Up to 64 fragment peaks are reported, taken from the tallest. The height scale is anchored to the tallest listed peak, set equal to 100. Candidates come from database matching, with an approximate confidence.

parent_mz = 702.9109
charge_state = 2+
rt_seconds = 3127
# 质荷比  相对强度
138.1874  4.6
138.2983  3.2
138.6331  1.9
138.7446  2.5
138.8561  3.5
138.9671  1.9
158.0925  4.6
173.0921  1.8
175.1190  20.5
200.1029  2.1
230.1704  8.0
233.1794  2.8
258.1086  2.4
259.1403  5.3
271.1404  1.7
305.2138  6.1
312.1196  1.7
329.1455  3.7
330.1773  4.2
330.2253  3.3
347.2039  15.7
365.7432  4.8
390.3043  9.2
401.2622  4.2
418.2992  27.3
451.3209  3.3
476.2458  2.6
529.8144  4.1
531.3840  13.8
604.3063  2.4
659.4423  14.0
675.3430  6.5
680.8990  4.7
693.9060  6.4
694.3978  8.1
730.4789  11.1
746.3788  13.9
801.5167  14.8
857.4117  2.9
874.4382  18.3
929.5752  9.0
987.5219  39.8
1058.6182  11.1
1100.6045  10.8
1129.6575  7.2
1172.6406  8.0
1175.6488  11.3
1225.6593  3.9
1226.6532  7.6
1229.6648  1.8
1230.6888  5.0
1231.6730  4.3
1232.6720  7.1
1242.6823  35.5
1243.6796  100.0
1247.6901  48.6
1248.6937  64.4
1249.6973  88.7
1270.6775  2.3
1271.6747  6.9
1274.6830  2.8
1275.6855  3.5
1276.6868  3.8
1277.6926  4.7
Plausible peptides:
1. [+304.2071]-LLQAAQEATR: 99%
Modified residues: a TMTpro tag on the N-terminus
Formula: C54[13C]7H106N16[15N]2O19
Calculated monoisotopic mass: 1403.8057 Da
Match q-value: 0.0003
Measured neutral mass: 1403.807 Da
Termini: one end was not made by the enzyme
Residues whose order the peaks leave open: none
Labelled peaks: y1-NH3 (158.0925), y1 (175.1190), y2-NH3 (259.1403), int. QAA (271.1404), whole tag (305.2138), int. AQE (329.1455), y3-NH3 (330.1773), y3 (347.2039), a1 (390.3043), b1 (418.2992), y4 (476.2458), b2 (531.3840), y5 (604.3063), b3 (659.4423), y6 (675.3430), prec-H2O²⁺ (693.9060), prec-NH3²⁺ (694.3978), b4 (730.4789), y7 (746.3788), b5 (801.5167), y8-NH3 (857.4117), y8 (874.4382), b6 (929.5752), y9 (987.5219), b7 (1058.6182), b8 (1129.6575)

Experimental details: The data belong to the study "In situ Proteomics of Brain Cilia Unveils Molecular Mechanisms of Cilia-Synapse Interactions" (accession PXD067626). Origin (species): Mus musculus. Sample details: extract: streptavidin-enriched biotinylated proteins; fraction: fraction 6. Protease for the digest: trypsin. Acquired with HCD fragmentation.